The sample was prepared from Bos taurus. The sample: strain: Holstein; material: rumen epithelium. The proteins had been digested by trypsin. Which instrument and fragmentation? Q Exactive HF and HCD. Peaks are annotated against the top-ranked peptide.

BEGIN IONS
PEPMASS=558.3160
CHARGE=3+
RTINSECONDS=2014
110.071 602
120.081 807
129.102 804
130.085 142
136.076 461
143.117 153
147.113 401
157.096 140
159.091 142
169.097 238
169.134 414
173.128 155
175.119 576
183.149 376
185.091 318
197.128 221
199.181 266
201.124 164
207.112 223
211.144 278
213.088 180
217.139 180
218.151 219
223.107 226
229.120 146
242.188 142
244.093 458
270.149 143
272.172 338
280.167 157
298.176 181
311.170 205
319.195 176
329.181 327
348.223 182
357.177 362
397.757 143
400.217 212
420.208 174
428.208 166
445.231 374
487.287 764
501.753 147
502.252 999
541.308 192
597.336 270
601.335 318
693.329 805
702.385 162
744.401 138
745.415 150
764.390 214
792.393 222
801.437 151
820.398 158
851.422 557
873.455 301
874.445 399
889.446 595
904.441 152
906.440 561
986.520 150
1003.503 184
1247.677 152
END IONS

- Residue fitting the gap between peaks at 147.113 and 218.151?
  The spacing comes out at 71.038. That corresponds to alanine (A), residue mass 71.037.

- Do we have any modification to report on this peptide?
  Modifications to report: none.

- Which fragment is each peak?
  147.11	y1
218.15	y2
319.20	y3
487.29	y5
601.34	y6
764.39	y7
851.42	y8
1247.68	y12
185.09	b2
298.18	b3
129.10	y1-H2O
130.09	y1-NH3
201.12	y2-NH3
280.17	b3-H2O
157.10	a2
136.08	immonium Y

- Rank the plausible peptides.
  PSLKPLSVSYNPATAK (99%)

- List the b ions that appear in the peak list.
  b2 and b3.

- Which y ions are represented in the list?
  y1, y2, y3, y5, y6, y7, y8 and y12.

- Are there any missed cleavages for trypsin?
  None were missed.